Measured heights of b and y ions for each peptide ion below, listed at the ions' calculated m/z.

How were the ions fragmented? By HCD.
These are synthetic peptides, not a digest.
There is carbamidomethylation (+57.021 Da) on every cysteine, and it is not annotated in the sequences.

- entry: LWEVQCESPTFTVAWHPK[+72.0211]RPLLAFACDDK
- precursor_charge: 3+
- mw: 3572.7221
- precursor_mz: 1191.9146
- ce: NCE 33
m/e | int | Ion
147.113 | 14 | y1
262.140 | 15 | y2
300.171 | 100 | b2
429.213 | 87 | b3
528.282 | 11 | b4

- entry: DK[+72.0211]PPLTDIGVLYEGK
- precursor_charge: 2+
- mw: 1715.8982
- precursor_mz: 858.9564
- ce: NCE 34
m/e | int | Ion
147.113 | 17 | y1
204.134 | 57 | y2
316.150 | 32 | b2
333.177 | 17 | y3
413.203 | 15 | b3
496.240 | 20 | y4
609.324 | 16 | y5
652.858 | 14 | y12++
692.872 | 7 | b12++
701.385 | 100 | y13++
708.393 | 4 | y6
765.414 | 16 | y7
878.498 | 22 | y8
993.525 | 13 | y9
1094.573 | 20 | y10
1207.657 | 13 | y11
1304.710 | 30 | y12
1401.762 | 33 | y13

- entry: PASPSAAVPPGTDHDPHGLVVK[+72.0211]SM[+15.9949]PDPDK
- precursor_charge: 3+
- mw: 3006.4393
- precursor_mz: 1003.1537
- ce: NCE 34
m/e | int | Ion
147.113 | 95 | y1
169.097 | 33 | b2
353.182 | 21 | b4
440.214 | 100 | b5
582.288 | 56 | b7
1104.524 | 50 | y9
1203.593 | 68 | y10
1316.677 | 35 | y11

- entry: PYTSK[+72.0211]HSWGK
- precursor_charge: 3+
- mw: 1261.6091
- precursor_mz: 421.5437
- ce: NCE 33
m/e | int | Ion
147.113 | 82 | y1
204.134 | 100 | y2
261.123 | 46 | b2
307.656 | 11 | y5++
362.171 | 15 | b3
390.214 | 53 | y3
407.714 | 15 | y6++
451.230 | 29 | y7++
477.246 | 89 | y4
501.754 | 45 | y8++
583.285 | 12 | y9++
614.305 | 79 | y5
814.421 | 26 | y6
873.410 | 7 | b7
901.453 | 52 | y7
1002.500 | 26 | y8

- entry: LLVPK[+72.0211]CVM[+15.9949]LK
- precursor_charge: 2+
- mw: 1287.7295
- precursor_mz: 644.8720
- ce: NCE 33
m/e | int | Ion
147.113 | 6 | y1
227.175 | 100 | b2
260.197 | 4 | y2
326.244 | 3 | b3
407.232 | 6 | y3
506.301 | 4 | y4

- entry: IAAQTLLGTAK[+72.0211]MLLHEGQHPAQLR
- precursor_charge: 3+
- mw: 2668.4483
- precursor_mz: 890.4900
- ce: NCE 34
m/e | int | Ion
175.119 | 57 | y1
185.128 | 64 | b2
256.166 | 22 | b3
288.203 | 21 | y2
485.272 | 14 | b5
584.352 | 68 | y5
598.356 | 16 | b6
643.342 | 8 | y11++
721.410 | 22 | y6
865.462 | 13 | y14++
900.981 | 15 | y15++
906.490 | 45 | y8
980.015 | 100 | y17++
1035.533 | 40 | y9
1036.557 | 89 | y18++
1093.099 | 22 | y19++
1143.623 | 36 | y20++
1172.592 | 87 | y10
1278.689 | 33 | y23++
1285.676 | 44 | y11
1398.760 | 22 | y12
1529.801 | 12 | y13

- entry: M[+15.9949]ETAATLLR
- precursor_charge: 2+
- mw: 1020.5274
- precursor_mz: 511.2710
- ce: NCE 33
m/e | int | Ion
175.119 | 34 | y1
277.085 | 31 | b2
288.203 | 10 | y2
378.133 | 10 | b3
401.287 | 13 | y3
449.170 | 1 | b4
502.335 | 33 | y4
573.372 | 51 | y5
644.409 | 68 | y6
745.457 | 100 | y7
874.499 | 23 | y8